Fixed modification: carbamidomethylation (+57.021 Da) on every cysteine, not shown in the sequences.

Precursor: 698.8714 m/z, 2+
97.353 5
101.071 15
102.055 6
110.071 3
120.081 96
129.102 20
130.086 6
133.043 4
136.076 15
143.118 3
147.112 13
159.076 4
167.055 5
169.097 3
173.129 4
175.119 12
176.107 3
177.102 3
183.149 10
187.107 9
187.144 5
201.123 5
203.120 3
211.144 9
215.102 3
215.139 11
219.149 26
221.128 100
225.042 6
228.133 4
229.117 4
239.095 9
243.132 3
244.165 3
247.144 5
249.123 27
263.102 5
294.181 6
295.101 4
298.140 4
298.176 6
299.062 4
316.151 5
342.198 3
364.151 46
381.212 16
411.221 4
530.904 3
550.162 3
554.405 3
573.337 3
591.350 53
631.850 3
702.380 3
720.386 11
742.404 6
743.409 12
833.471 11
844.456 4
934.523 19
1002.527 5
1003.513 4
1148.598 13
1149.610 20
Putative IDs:
#1 TFDVTLEPLSFK, probability 99%
Modifications: none
Molecular formula: C66H101N13O20
Theoretical neutral mass: 1395.7286 Da
Bonds covered: 9 of 11
From protein: Coagulation factor XIII A chain (F13A1, P00488)
Observed mass: 1395.728 Da
Residues the ladder does not order: T1-F2, P8-L9
Assigned peaks: 102.055 is Imm-E; 120.081 is Imm-F; 129.102 is y1-18; 130.086 is y1-17; 147.112 is y1; 173.129 is int. VT-28; 183.149 is int. PL-28; 187.107 is int. DV-28; 187.144 is int. TL-28; 201.123 is int. VT; 211.144 is int. PL; 215.102 is int. DV; 215.139 is int. TL; 221.128 is a2; 243.132 is int. LE; 249.123 is b2; 263.102 is int. FD; 294.181 is y2; 298.140 is int. DVT-18; 298.176 is int. PLS; 316.151 is int. DVT; 364.151 is b3; 381.212 is y3; 573.337 is y5-18; 591.350 is y5; 702.380 is y6-18; 720.386 is y6; 833.471 is y7; 934.523 is y8

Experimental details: This sample is of Homo sapiens origin. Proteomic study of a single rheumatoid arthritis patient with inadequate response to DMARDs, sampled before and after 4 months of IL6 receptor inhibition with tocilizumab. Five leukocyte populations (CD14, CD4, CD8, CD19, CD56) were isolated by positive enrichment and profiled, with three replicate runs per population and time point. Sample details: clinical group: rheumatoid arthritis; material: CD8+ T cells; treatment: tocilizumab; time: 4 months; method: LC-MS/MS Q Exactive. Fragmentation by HCD.